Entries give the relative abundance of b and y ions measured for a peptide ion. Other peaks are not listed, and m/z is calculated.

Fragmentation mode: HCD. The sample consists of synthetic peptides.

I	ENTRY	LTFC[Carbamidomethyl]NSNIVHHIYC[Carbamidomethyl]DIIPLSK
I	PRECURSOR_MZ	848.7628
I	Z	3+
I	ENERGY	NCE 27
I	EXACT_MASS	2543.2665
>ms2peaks
147.113:6 "y1"
215.139:30 "b2"
234.145:23 "y2"
347.229:8 "y3"
444.282:100 "y4"
522.238:6 "b4"
557.366:5 "y5"
662.317:16 "b11²⁺"
670.450:7 "y6"
679.860:21 "y11²⁺"
718.859:9 "b12²⁺"
748.390:21 "y12²⁺"
797.924:19 "y13²⁺"
800.390:10 "b13²⁺"
854.466:10 "y14²⁺"
911.488:8 "y15²⁺"
937.919:24 "b15²⁺"
945.507:8 "y8"
955.004:30 "y16²⁺"
994.461:20 "b16²⁺"
1012.025:64 "y17²⁺"
1051.003:18 "b17²⁺"
1092.040:72 "y18²⁺"
1108.571:24 "y9"
1165.575:81 "y19²⁺"
1216.099:17 "y20²⁺"
1221.655:15 "y10"
1358.714:5 "y11"

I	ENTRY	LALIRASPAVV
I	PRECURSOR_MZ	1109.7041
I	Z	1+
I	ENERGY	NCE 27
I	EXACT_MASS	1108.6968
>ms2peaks
298.213:24 "b3"
385.245:24 "y4"
472.277:14 "y5"
567.398:71 "b5"
638.435:30 "b6"
699.415:15 "y7"
725.467:57 "b7"
893.557:16 "b9"
992.625:100 "b10"

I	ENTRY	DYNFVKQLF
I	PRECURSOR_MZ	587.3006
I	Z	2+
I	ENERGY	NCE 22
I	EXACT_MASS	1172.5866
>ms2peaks
166.086:97 "y1"
279.098:38 "b2"
279.170:29 "y2"
393.140:40 "b3"
407.229:6 "y3"
504.761:18 "b8²⁺"
529.787:3 "y8²⁺"
535.324:47 "y4"
540.209:36 "b4"
634.392:67 "y5"
639.277:31 "b5"
767.372:11 "b6"
781.461:42 "y6"
895.431:100 "b7"
1008.515:86 "b8"

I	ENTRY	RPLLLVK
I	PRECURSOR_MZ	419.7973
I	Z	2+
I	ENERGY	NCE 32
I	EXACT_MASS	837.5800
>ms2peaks
147.113:51 "y1"
240.668:1 "b4²⁺"
246.181:17 "y2"
254.161:2 "b2"
297.210:3 "b5²⁺"
341.747:1 "y6²⁺"
346.745:1 "b6²⁺"
359.265:3 "y3"
367.245:8 "b3"
472.349:1 "y4"
480.329:47 "b4"
585.433:1 "y5"
593.413:100 "b5"
682.486:4 "y6"
692.482:38 "b6"

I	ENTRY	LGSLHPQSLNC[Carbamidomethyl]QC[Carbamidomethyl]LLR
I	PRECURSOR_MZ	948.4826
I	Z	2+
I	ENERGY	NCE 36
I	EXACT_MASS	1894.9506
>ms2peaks
171.113:2 "b2"
175.119:13 "y1"
258.145:13 "b3"
288.203:2 "y2"
508.288:25 "b5"
561.318:2 "y4"
689.376:2 "y5"
694.842:8 "y11²⁺"
763.372:2 "y12²⁺"
849.407:5 "y6"
963.450:11 "y7"
1076.534:7 "y8"
1163.566:17 "y9"
1291.625:9 "y10"
1388.677:100 "y11"
1525.736:3 "y12"

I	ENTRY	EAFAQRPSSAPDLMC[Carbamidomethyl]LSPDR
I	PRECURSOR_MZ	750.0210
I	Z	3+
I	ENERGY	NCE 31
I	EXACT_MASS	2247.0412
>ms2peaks
175.119:39 "y1"
201.087:22 "b2"
290.146:3 "y2"
348.155:8 "b3"
374.176:6 "y6²⁺"
387.199:36 "y3"
439.697:4 "y7²⁺"
474.231:74 "y4"
487.738:4 "b9²⁺"
523.257:5 "b10²⁺"
587.315:61 "y5"
602.278:30 "y10²⁺"
629.297:6 "b12²⁺"
637.797:3 "y11²⁺"
703.352:13 "b6"
747.345:100 "y6"
851.406:11 "y15²⁺"
878.386:62 "y7"
887.437:3 "b8"
915.435:16 "y16²⁺"
950.954:39 "y17²⁺"
974.469:11 "b9"
991.470:24 "y8"
1024.488:48 "y18²⁺"
1060.007:8 "y19²⁺"
1106.497:21 "y9"
1203.550:27 "y10"
1257.586:26 "b12"
1370.670:8 "b13"
1501.710:6 "b14"